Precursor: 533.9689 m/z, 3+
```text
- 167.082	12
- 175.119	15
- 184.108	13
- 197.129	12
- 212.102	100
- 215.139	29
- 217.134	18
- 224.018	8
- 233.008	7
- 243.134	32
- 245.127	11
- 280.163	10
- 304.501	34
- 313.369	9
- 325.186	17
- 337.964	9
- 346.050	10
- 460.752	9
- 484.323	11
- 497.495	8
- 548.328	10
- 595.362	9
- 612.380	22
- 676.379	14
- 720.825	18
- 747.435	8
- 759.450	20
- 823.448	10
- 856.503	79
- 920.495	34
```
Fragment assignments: 175.119 -> y1 +R, 548.328 -> y4 +M[+15.9949]LL, 676.379 -> y5 +Q, 823.448 -> y6 +F, 920.495 -> y7 +P, 460.752 -> y7^2, 243.134 -> b2 +EL, 484.323 -> y4-CH4SO, 612.380 -> y5-CH4SO, 856.503 -> y7-CH4SO, 759.450 -> b7-H2O, 215.139 -> a2, 325.186 -> internal IPN
Call: ELIPNIPFQM[+15.9949]LLR
Match confidence: secure, 99%
Runners-up: n/a
Modified residues: oxidation on M10
Chemical formula: C74H122N18O19S
Theoretical neutral mass: 1598.8854 Da
Share of listed intensity explained: 50%
Backbone bonds with an ion: 6 of 12
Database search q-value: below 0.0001
Source protein: Pyruvate carboxylase, mitochondrial (PC, P11498)
Location: 632-644
Organism: Homo sapiens
Neutral mass: 1598.885 Da
Residues whose order the peaks leave open: E1-L2, I3-I6, M10-L12

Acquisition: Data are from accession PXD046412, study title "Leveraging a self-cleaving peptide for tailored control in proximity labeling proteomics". Origin (species): Homo sapiens. The study tests a T2A self-cleaving peptide and a non-cleavable mutant as matched controls for TurboID proximity labeling, so that the protein of interest is present in both experimental and control setups. It is applied to find interactors of the glucocorticoid receptor and the SARS-CoV-2 nucleocapsid and NSP7 proteins in doxycycline-inducible human cells. Recorded for this sample: material: cells; extract: streptavidin pull-down of biotinylated proteins. Protease for the digest: trypsin. The mass spectrometer used for acquisition was Q Exactive HF. Processing: isotope clusters collapsed and converted to charge 1; other peaks left as measured.